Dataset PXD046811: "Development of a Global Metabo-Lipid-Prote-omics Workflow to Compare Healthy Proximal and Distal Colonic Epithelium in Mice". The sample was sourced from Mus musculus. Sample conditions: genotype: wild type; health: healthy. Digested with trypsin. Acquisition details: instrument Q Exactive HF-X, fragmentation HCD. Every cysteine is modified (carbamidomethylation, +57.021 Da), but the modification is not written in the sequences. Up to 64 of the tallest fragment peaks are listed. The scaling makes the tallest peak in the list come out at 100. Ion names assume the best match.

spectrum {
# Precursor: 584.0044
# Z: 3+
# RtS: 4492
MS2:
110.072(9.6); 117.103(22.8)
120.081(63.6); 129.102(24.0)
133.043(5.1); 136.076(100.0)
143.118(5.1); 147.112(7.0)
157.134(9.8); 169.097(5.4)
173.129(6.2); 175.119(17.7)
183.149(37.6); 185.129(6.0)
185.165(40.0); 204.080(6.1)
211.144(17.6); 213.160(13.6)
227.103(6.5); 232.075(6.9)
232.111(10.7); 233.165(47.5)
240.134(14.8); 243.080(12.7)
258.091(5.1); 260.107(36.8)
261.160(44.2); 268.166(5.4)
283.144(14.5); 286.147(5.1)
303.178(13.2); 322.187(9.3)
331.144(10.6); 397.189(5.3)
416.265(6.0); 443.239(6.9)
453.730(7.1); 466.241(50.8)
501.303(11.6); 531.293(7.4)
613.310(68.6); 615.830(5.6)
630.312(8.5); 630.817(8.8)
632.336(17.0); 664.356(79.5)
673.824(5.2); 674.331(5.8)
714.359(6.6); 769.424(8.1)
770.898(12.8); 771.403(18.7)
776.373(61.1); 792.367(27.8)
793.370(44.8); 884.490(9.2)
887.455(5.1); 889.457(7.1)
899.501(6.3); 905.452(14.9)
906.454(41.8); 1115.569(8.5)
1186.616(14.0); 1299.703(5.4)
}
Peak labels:
147.112	y1
501.303	y5
615.830	y11++
664.356	y12++
769.424	y14++
213.160	b2
129.102	y1-H2O
185.165	a2
133.043	C(cam) immonium
Call: VIPLPCNDVIKPGTVK
Confidence in the match: 90%
Next best: nothing close
Modifications: only the fixed ones
Chemical formula: C79H136N20O22S
Error: +3.1 ppm
Intensity explained: 16%
Cleavages seen: 5 of 15
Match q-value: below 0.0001
Source protein: DnaJ homolog subfamily B member 5 (Dnajb5, O89114)
Position in protein: 287-302
Protein's organism: Mus musculus
Residues the ladder does not order: V1-I2, P3-L4, C6-K11, P12-V15
Further peaks fit a co-eluting peptide: FLICTDVAAR, charge 2, m/z 583.31; its peaks: y1 175.119, b2 261.160, y4 416.265, y6 632.336, y7 792.367, y8 905.452